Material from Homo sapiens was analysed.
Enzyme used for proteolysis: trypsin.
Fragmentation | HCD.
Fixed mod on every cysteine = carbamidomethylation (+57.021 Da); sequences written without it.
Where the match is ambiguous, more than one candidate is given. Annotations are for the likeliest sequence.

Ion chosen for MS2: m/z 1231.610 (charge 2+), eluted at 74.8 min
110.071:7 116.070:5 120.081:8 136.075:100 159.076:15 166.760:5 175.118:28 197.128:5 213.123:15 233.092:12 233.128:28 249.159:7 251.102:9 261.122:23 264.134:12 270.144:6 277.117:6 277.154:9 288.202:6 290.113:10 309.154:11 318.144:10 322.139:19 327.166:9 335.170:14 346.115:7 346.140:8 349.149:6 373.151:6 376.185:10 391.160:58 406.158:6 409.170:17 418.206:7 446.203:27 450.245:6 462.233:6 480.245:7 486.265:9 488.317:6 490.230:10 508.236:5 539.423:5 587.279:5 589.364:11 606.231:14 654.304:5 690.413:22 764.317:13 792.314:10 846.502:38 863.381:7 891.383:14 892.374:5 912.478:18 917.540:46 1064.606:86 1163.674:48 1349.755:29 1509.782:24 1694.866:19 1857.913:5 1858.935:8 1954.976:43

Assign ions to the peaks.
175.118 y1 | 288.202 y2 | 488.317 y4 | 589.364 y5 | 690.413 y6 | 846.502 y8 | 917.540 y9 | 1064.606 y10 | 1163.674 y11 | 1349.755 y12 | 1509.782 y13 | 1694.866 y15 | 1857.913 y16 | 1954.976 y17 | 159.076 b2 | 322.139 b3 | 409.170 b4 | 508.236 b5 | 391.160 b4-H2O | 490.230 b5-H2O | 587.279 b6-H2O | 480.245 a5 | 197.128 internal-VP | 233.092 internal-YS-H2O | 233.128 internal-PY-CO | 251.102 internal-YS | 261.122 internal-PY | 318.144 internal-PYG | 346.115 internal-GQC | 349.149 internal-YGQ | 446.203 internal-PYGQ | 606.231 internal-PYGQC | 792.314 internal-PYGQCW | 120.081 F immonium | 136.075 Y immonium

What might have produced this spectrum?
TGYSVPYGQCWVFAGVTTTVLR (prob. 0.99)

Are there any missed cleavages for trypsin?
No, none.

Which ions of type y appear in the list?
y1, y2, y4, y5, y6, y8, y9, y10, y11, y12, y13, y15, y16 and y17.

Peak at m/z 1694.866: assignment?
m/z 1694.866 is y15: the last 15 residues (GQCWVFAGVTTTVLR), charge 1+.

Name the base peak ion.
Assignment for m/z 136.075: Y immonium, i.e. the immonium ion of tyrosine.